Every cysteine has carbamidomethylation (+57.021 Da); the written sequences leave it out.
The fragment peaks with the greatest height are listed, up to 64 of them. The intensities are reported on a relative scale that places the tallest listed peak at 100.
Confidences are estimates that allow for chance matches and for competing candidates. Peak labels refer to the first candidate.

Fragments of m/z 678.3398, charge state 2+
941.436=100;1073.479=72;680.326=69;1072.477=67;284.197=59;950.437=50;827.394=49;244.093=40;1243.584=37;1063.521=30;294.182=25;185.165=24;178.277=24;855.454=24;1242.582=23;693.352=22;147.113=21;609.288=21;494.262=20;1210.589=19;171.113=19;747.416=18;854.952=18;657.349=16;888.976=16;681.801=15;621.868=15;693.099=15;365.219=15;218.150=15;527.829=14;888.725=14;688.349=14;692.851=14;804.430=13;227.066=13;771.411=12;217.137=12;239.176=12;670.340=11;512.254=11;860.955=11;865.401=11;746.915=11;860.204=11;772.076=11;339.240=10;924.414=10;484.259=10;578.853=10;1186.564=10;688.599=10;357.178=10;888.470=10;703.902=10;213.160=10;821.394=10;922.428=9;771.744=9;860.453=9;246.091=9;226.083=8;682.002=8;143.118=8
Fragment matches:
147.113  y1
218.150  y2
365.219  y3
494.262  y4
609.288  y5
680.326  y6
827.394  y7
941.436  y8
1072.477  y9
1242.582  y11
171.113  b2
284.197  b3
924.414  y8-NH3
512.254  b5-NH3
143.118  a2
1073.479  y9 iso1
Sequence: LGLMNFADEFAK
P(correct): 0.99
Elemental formula: C62H94N14O18S | Monoisotopic mass: 1354.6591 Da | Error: +4.4 ppm | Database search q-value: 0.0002 | Source protein: CBY1-interacting BAR domain-containing protein 1 (CIBAR1, A1XBS5) | Protein's organism: Homo sapiens | Order not fixed by the main ion series: none

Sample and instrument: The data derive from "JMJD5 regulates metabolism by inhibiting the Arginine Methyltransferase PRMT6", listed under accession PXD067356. Species in the dataset: Homo sapiens and Mus musculus. The sample: genotype: JMJD5 wild type. Digestion of the proteins employed trypsin. Instrument: Orbitrap Fusion Lumos, HCD.